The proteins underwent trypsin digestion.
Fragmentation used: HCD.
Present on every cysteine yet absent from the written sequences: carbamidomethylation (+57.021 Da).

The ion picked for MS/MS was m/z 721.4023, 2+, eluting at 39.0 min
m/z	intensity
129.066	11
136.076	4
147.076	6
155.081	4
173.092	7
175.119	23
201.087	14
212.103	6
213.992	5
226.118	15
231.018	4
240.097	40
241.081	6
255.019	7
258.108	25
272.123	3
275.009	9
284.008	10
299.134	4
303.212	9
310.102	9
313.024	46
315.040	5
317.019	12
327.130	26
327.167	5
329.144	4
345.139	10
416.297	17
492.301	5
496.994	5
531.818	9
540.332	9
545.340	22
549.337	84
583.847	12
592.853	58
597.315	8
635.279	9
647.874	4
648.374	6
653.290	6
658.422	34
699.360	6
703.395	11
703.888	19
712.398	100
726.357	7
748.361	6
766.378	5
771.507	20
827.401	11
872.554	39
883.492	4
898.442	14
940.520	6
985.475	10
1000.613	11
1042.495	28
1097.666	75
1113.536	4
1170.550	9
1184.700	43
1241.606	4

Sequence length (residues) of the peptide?
It contains 12 residues.

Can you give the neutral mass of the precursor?
1440.790 Da, obtained as 2 × (m/z − 1.00728).

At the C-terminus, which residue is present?
Arginine, i.e. R.

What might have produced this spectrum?
EQSPQTLLELKR 0.99

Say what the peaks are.
y1+ 175.119, int. PQ 226.118, b2-H2O+ 240.097, b2-NH3+ 241.081, b2+ 258.108, y2+ 303.212, b3-H2O+ 327.130, int. PQT 327.167, b3+ 345.139, y3+ 416.297, y8-NH3++ 492.301, y9-H2O++ 540.332, y4+ 545.340, y9++ 549.337, y10-H2O++ 583.847, y10++ 592.853, y11-H2O++ 647.874, y11-NH3++ 648.374, b6-H2O+ 653.290, y5+ 658.422, precursor-H2O++ 712.398, b7-H2O+ 766.378, y6+ 771.507, y7+ 872.554, y8+ 1000.613, y9+ 1097.666, y10+ 1184.700

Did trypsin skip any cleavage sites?
1 missed, following K11.

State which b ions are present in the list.
b2 and b3.

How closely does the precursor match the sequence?
The theoretical m/z is 721.4041, which gives an error of -2.5 ppm.

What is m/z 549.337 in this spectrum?
Peak at m/z 549.337, assigned y9++: the last 9 residues (PQTLLELKR), charge 2+.